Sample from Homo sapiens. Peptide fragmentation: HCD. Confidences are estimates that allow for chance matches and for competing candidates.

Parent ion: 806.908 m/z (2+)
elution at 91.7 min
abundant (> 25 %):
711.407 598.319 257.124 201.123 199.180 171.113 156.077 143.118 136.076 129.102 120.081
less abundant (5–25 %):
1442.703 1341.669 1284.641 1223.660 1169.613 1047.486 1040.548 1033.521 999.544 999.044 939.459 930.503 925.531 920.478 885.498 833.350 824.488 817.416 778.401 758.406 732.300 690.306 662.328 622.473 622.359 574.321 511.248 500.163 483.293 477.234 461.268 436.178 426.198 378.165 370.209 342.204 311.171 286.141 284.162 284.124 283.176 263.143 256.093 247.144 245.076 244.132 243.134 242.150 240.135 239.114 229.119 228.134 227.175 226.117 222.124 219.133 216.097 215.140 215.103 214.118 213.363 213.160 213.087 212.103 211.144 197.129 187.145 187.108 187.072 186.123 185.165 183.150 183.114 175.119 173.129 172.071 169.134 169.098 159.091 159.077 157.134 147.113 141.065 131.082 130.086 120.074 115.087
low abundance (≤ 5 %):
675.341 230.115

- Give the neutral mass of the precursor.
  Computed: 1611.801 Da. Method: (m/z − 1.00728) × 2.

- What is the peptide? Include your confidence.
  1. GLGTDEDTIIDIITH 0.99

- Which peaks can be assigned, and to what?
  156.077 (y1), 257.124 (y2), 370.209 (y3), 483.293 (y4), 598.319 (y5), 711.407 (y6), 824.488 (y7), 925.531 (y8), 1169.613 (y10), 1284.641 (y11), 1442.703 (y13), 778.401 (y14 2+), 171.113 (b2), 228.134 (b3), 239.114 (y2-H2O), 311.171 (b4-H2O), 426.198 (b5-H2O), 143.118 (a2), 342.204 (internal-IID)

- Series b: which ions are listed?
  b2 and b3.

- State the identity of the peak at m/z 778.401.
  At m/z 778.401: y14 2+, corresponding to the last 14 residues (LGTDEDTIIDIITH), charge 2+.

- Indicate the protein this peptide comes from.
  Annexin A6 (ANXA6, P08133), residues 378 to 392.

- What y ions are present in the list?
  y1, y2, y3, y4, y5, y6, y7, y8, y10, y11, y13 and y14.